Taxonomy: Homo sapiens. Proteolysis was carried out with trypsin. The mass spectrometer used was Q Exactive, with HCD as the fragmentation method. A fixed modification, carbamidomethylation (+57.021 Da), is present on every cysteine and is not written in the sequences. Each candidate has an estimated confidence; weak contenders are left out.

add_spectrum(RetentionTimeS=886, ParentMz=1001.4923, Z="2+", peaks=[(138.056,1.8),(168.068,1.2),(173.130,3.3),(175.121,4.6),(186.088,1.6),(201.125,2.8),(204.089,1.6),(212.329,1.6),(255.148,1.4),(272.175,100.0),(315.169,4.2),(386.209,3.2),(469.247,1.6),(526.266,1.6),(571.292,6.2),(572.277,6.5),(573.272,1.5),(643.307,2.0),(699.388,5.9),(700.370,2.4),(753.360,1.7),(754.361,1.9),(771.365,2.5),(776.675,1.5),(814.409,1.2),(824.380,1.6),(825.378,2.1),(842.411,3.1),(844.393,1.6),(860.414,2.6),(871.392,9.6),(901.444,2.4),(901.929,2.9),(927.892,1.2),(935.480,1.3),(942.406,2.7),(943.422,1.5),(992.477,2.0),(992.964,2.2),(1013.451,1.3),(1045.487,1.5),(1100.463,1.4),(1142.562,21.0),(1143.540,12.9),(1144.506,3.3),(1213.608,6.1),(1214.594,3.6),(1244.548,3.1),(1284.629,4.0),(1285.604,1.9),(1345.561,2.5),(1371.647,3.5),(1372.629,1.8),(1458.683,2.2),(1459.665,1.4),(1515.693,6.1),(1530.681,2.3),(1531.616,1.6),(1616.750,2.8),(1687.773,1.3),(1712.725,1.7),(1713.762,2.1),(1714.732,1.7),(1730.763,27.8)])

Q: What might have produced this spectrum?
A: TVNATGSSAAPGSSDKPSDPR, very strong, 99%

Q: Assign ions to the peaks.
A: 175.121 is y1; 272.175 is y2; 571.292 is y5; 699.388 is y6; 814.409 is y7; 901.444 is y8; 1045.487 is y10; 1142.562 is y11; 1213.608 is y12; 1284.629 is y13; 1371.647 is y14; 1458.683 is y15; 1515.693 is y16; 1616.750 is y17; 1687.773 is y18; 844.393 is y18++; 201.125 is b2; 315.169 is b3; 386.209 is b4; 860.414 is b10; 1730.763 is b19; 255.148 is y2-NH3; 469.247 is b5-H2O; 526.266 is b6-H2O; 771.365 is b9-H2O; 842.411 is b10-H2O; 1713.762 is b19-NH3; 173.130 is a2; 992.477 is prec-H2O++; 992.964 is prec-NH3++; 186.088 is int NA

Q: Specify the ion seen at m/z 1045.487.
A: Ion y10 is the peak at m/z 1045.487: the last 10 residues (GSSDKPSDPR), charge 1+.

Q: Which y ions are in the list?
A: y1, y2, y5, y6, y7, y8, y10, y11, y12, y13, y14, y15, y16, y17 and y18.

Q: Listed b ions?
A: b2, b3, b4, b10 and b19.

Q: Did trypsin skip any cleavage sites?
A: No.